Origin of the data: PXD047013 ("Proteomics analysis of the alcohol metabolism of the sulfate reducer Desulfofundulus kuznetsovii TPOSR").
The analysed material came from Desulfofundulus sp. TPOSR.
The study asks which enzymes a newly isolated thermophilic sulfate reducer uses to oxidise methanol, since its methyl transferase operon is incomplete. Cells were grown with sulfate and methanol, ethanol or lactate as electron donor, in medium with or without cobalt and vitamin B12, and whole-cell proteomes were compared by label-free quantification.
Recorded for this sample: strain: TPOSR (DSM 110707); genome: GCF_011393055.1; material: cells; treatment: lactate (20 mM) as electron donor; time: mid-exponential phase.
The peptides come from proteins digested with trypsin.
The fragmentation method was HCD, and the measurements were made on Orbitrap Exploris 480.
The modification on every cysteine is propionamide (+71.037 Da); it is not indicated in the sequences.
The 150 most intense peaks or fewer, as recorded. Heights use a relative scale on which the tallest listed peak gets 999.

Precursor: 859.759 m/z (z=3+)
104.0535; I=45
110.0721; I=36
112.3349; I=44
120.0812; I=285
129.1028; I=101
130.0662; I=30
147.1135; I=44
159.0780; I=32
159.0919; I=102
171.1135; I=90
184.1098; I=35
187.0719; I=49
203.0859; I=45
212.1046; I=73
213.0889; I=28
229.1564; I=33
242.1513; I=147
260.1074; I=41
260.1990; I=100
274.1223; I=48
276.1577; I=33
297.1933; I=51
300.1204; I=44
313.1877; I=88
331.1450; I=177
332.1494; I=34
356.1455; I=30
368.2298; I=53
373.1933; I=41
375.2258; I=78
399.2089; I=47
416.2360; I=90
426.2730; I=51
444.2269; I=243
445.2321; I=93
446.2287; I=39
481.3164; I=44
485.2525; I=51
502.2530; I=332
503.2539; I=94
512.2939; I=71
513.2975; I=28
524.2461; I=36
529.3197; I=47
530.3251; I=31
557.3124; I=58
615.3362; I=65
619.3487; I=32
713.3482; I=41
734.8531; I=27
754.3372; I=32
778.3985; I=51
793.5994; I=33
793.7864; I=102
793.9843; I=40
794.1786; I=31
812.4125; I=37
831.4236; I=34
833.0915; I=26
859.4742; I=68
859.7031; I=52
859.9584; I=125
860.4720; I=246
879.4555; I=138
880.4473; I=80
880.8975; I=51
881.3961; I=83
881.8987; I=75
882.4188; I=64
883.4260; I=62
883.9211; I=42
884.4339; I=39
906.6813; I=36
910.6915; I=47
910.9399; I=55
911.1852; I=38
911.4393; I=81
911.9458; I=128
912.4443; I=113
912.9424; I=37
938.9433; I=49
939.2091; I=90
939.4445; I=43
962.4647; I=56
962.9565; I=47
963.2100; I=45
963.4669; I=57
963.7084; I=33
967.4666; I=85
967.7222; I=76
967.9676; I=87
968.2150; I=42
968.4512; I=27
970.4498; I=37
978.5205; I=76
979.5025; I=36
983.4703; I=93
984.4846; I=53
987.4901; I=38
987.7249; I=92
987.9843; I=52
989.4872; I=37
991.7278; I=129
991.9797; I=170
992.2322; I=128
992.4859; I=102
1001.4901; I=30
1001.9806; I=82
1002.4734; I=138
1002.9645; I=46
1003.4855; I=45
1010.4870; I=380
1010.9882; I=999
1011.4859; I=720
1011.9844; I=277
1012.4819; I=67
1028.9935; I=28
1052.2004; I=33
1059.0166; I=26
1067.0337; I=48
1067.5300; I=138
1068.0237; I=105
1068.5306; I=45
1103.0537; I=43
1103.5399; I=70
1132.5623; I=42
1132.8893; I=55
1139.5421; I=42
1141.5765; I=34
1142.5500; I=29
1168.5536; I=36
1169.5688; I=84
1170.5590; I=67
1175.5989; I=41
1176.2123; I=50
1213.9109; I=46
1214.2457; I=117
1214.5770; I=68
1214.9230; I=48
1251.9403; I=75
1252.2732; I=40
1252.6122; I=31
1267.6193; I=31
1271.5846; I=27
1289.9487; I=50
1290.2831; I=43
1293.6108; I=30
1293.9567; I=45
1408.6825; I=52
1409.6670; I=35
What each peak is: 147.1135 = y1 +K; 260.1990 = y2 +L; 375.2258 = y3 +D; 619.3487 = y5 +MI; 1010.4870 = y8 +MEM; 1139.5421 = y9 +Q(deam); 1267.6193 = y10 +K; 911.9458 = y16²⁺; 962.4647 = y17²⁺ +T; 1010.9882 = y18²⁺ +P; 1067.5300 = y19²⁺ +I; 1103.0537 = y20²⁺ +A; 1168.5536 = y21²⁺ +M; 171.1135 = b2 +LG; 242.1513 = b3 +A; 373.1933 = b4 +M; 444.2269 = b5 +A; 557.3124 = b6 +I; 129.1028 = y1-H2O; 1001.9806 = y18-H2O²⁺; 1002.4734 = y18-NH3²⁺; 1059.0166 = y19-NH3²⁺; 1293.6108 = b14-NH3; 416.2360 = a5; 529.3197 = a6; 212.1046 = int(GPG); 260.1074 = int(GAM); 274.1223 = int(AMA); 331.1450 = int(GAMA); 524.2461 = int(PTGPGN); 104.0535 = imm(M); 332.1494 = int(GAMA) M+1; 445.2321 = b5 M+1; 530.3251 = a6 M+1; 912.4443 = y16²⁺ M+1; 912.9424 = y16²⁺ M+2; 1011.4859 = y18²⁺ M+1; 1011.9844 = y18²⁺ M+2; 1012.4819 = y18²⁺ M+3; 1068.0237 = y19²⁺ M+1; 1068.5306 = y19²⁺ M+2
Call: LGAMAIPTGPGNTEKQ(deam)MEMMIDLK, medium; or LGAMAIPTGPGN(deam)TEKQMEMMIDLK, very low
Protein match: Phenylacetate-coenzyme A ligase (SAMN02745219_00225, A0A1M6APC6); Neutral mass: 2576.255 Da